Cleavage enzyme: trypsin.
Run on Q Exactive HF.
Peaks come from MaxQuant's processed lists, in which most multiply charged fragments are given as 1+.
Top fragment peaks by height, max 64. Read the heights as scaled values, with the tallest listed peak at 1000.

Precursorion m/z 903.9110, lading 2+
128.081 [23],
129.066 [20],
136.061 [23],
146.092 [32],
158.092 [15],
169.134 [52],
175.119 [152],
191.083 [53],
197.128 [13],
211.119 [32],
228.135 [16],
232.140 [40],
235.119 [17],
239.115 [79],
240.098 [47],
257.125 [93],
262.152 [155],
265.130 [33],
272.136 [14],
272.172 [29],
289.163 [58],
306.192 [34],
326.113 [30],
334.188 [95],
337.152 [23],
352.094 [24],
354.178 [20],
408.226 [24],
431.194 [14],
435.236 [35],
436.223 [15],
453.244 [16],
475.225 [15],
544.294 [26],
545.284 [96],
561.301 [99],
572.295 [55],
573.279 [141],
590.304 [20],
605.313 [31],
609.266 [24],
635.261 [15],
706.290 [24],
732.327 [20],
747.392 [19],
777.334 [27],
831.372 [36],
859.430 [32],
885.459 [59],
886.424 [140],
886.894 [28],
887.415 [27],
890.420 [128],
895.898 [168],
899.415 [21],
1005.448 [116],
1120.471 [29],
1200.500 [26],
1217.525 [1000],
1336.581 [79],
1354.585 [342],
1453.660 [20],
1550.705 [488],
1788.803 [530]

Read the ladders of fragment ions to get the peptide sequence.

The 2+ precursor at m/z 903.9110 corresponds to a neutral mass of 1805.807 Da.

y series | from C-terminus | start H2O + H+ (19.018):
y1 175.119: +156.101 = R
y2 289.163: +114.044 = N
y ion 475.225: +186.062 = a gap that could be W, or A + D, or E + G
y ion 635.261: +160.036 = C(+57.02)
y ion 706.290: +71.029 = A
y ion 777.334: +71.044 = A
y ion 890.420: +113.086 = L/I
y ion 1005.448: +115.028 = D
y ion 1120.471: +115.023 = D
y ion 1217.525: +97.054 = P
y ion 1354.585: +137.060 = H
y ion 1453.660: +99.075 = V
y ion 1550.705: +97.045 = P
Beyond the last y ion, up to the whole peptide (MH+): 256.11 = perhaps Q + Q

Reading the b ions from the N-terminus, with a proton (1.007) as the start:
b2 257.125: +256.118 = perhaps Q + Q
b3 354.178: +97.053 = P
b4 453.244: +99.066 = V
b5 590.304: +137.060 = H

That gives [gap 256.118]PVHPDDLAAC(+57.02)[gap 186.062]NR; these steps do not settle the rest. L stands for leucine or isoleucine, which have the same mass.

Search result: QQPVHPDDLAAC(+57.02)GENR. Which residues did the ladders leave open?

QQ weighs 256.117, for the gap of 256.118.
GE weighs 186.064, for the gap of 186.062.
Whole peptide: calculated 1805.811 Da, measured 1805.807.

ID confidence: confident, 99%
Peak assignments: y1 (175.119), y2 (289.163), y4 (475.225), y5 (635.261), y6 (706.290), y7 (777.334), y8 (890.420), y9 (1005.448), y10 (1120.471), y11 (1217.525), y11++ (609.266), y12 (1354.585), y13 (1453.660), y14 (1550.705), b2 (257.125), b3 (354.178), b4 (453.244), b5 (590.304), y1-NH3 (158.092), y2-NH3 (272.136), y11-NH3 (1200.500), y12-H2O (1336.581), y15-NH3++ (831.372), b2-H2O (239.115), b2-NH3 (240.098), b3-NH3 (337.152), b4-H2O (435.236), b4-NH3 (436.223), b5-H2O (572.295), b5-NH3 (573.279), int(PV-CO) (169.134), int(PV) (197.128), int(HP) (235.119), int(PVH) (334.188)